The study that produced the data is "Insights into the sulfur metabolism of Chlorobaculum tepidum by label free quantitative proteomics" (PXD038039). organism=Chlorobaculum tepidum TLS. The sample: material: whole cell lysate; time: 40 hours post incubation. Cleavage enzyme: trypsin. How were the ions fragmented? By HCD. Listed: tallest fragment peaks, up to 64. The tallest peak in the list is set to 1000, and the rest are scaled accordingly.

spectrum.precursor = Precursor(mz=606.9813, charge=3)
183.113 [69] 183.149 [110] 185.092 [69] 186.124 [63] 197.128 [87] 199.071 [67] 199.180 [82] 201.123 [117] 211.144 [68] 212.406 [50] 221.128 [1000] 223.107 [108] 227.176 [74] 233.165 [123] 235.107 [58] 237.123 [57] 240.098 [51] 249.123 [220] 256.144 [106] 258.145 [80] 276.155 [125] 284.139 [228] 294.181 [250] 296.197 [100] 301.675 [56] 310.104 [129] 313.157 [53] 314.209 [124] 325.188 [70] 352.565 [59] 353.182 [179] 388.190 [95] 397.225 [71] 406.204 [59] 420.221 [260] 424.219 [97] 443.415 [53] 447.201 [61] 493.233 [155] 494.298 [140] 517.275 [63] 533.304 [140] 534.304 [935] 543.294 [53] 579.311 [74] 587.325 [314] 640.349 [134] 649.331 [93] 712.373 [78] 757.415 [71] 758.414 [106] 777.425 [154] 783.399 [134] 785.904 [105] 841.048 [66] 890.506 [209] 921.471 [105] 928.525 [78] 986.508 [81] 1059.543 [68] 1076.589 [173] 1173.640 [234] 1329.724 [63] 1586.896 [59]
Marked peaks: 221.128: a2, 235.107: FS internal, 249.123: b2, 256.144: PW-CO internal, 284.139: PW internal, 397.225: PWI internal, 420.221: y3-NH3, 447.201: YPW internal, 517.275: y4-NH3, 534.304: y4, 543.294: WIKD internal, 587.325: y9++, 640.349: PWIKD internal, 649.331: y5, 712.373: y11++, 777.425: y6, 785.904: y12++, 890.506: y7, 1076.589: y8, 1173.640: y9
Candidate: TFFSYPWIKDPYVR, confident, 99%
Mods: none
Chemical formula: C91H123N19O21
Explained intensity: 53%
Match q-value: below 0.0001
From protein: Magnesium-protoporphyrin IX monomethyl ester oxidative cyclase, 66 kDa subunit (bchE, H2VFK1)
Taxon: Chlorobaculum tepidum
Neutral mass: 1817.922 Da